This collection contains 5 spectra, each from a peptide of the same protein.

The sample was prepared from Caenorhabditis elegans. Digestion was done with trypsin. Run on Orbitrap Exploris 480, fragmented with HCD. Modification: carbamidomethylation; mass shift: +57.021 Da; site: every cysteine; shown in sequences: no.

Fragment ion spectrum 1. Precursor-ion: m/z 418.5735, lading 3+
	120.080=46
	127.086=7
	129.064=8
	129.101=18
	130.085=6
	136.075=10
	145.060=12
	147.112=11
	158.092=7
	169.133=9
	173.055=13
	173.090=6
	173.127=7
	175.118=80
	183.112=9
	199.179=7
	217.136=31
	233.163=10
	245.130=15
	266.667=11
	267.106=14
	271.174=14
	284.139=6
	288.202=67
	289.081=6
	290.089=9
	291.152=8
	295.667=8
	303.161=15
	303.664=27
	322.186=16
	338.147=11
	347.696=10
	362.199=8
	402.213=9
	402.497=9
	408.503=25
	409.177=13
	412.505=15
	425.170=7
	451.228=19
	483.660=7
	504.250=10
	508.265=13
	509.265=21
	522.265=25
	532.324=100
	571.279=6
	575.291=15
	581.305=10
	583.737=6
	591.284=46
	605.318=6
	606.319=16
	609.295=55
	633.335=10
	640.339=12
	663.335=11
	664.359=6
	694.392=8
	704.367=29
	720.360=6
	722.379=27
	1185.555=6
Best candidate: LAHEASLLMIR
Conf.: very strong, 99%
Fragment assignments: y1-NH3 at 158.092, y1 at 175.118, int LM-CO at 217.136, int LM at 245.130, y4++ at 266.667, int HE at 267.106, y2-NH3 at 271.174, y2 at 288.202, b3 at 322.186, int AHE at 338.147, y3-NH3 at 402.213, b4 at 451.228, b5-H2O at 504.250, b5 at 522.265, y4 at 532.324, a6 at 581.305, b6-H2O at 591.284, b6 at 609.295, b7-H2O at 704.367, b7 at 722.379

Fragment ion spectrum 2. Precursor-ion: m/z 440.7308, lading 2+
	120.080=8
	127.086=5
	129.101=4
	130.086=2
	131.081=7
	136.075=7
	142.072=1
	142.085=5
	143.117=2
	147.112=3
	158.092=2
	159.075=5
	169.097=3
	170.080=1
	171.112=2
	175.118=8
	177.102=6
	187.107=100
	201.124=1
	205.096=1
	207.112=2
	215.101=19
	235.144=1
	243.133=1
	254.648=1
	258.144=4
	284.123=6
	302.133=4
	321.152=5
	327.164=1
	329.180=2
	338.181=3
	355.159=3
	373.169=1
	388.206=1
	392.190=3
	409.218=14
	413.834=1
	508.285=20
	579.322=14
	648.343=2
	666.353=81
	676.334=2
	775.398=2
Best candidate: DVSAVAYR
Conf.: very strong, 99%
Fragment assignments: int SA-CO at 131.081, imm. Y at 136.075, int AV-CO at 143.117, y1-NH3 at 158.092, int SA at 159.075, int AV at 171.112, y1 at 175.118, a2 at 187.107, b2 at 215.101, y4++ at 254.648, int VSA at 258.144, b3-H2O at 284.123, b3 at 302.133, y2-NH3 at 321.152, int SAVA at 329.180, y2 at 338.181, b4-H2O at 355.159, b4 at 373.169, y3-NH3 at 392.190, y3 at 409.218, y4 at 508.285, y5 at 579.322, y6-H2O at 648.343, y6 at 666.353

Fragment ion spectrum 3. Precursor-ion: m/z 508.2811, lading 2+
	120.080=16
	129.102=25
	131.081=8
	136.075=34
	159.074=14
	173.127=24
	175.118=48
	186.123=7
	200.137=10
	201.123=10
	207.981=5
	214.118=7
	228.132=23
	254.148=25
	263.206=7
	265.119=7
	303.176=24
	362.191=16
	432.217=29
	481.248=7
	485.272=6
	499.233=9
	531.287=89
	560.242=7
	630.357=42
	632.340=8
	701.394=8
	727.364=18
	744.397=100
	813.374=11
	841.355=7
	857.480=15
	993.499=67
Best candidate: ASINVVEQR
Conf.: very strong, 99%
Fragment assignments: a2 at 131.081, b2 at 159.074, int SI-CO at 173.127, y1 at 175.118, int NV-CO at 186.123, int IN-CO at 200.137, int SI at 201.123, int NV at 214.118, int IN at 228.132, b3-H2O at 254.148, y2 at 303.176, y3 at 432.217, b5 at 485.272, y4 at 531.287, y5 at 630.357, y6-NH3 at 727.364, y6 at 744.397, y7 at 857.480

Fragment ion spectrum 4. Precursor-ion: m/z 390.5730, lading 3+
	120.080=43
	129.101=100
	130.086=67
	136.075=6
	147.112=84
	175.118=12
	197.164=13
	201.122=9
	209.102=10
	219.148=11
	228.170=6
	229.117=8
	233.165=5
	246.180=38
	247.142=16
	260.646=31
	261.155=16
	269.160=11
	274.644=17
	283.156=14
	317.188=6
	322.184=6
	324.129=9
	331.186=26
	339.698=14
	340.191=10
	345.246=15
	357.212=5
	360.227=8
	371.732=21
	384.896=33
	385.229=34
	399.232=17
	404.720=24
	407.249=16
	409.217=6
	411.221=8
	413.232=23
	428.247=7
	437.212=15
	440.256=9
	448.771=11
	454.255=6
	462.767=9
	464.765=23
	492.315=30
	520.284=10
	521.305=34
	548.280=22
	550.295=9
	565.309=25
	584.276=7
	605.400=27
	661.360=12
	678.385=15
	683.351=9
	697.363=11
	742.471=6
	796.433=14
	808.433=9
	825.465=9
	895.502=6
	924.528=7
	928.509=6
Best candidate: KLDAHLFVVK
Conf.: very strong, 99%
Fragment assignments: imm. F at 120.080, y1-H2O at 129.101, y1-NH3 at 130.086, y1 at 147.112, int LD-CO at 201.122, int AH at 209.102, int FV-CO at 219.148, y2-H2O at 228.170, int LD at 229.117, y2 at 246.180, int FV at 247.142, b5-NH3++ at 274.644, b5++ at 283.156, int AHL at 322.184, int DAH at 324.129, b6-NH3++ at 331.186, b6++ at 339.698, b3-NH3 at 340.191, y3 at 345.246, b3 at 357.212, int LFV at 360.227, y6++ at 371.732, precursor-NH3+++ at 384.896, precursor-NH3+++ isotope at 385.229, b7-NH3++ at 404.720, y7++ at 407.249, b4-NH3 at 411.221, b7++ at 413.232, b4 at 428.247, int LDAH at 437.212, b8-NH3++ at 454.255, b8++ at 462.767, y8++ at 464.765, y4 at 492.315, y9++ at 521.305, b5-NH3 at 548.280, b5 at 565.309, y5 at 605.400, b6-NH3 at 661.360, b6 at 678.385, b7-NH3 at 808.433, b7 at 825.465, b8 at 924.528, y8 at 928.509

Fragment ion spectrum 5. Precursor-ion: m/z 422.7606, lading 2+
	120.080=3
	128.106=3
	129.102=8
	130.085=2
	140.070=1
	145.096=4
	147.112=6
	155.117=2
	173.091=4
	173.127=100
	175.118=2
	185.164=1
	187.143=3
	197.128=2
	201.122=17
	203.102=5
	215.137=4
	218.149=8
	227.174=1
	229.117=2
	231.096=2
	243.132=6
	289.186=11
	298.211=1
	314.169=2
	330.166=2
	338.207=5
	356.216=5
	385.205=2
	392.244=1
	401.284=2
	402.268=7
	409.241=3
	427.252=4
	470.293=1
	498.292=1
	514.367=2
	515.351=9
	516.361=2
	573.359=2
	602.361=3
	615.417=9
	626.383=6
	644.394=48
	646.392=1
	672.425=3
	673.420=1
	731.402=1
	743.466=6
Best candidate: TVELLAAK
Conf.: very strong, 99%
Fragment assignments: y1-H2O at 129.102, y1-NH3 at 130.085, y1 at 147.112, a2 at 173.127, b2 at 201.122, int EL-CO at 215.137, y2 at 218.149, int LL at 227.174, int VE at 229.117, int EL at 243.132, y3 at 289.186, int LLA at 298.211, b3 at 330.166, int ELL-H2O at 338.207, int ELL at 356.216, y4 at 402.268, int ELLA at 427.252, y5 at 515.351, y6-H2O at 626.383, y6 at 644.394, y7 at 743.466

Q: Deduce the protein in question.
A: Conserved oligomeric Golgi complex subunit 3 (cogc-3, Q6AW08).

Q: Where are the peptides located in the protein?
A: TVELLAAK (8-15), ASINVVEQR (250-258), KLDAHLFVVK (575-584), LAHEASLLMIR (673-683), DVSAVAYR (716-723).

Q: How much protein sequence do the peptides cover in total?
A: 46 of 794 residues (6%).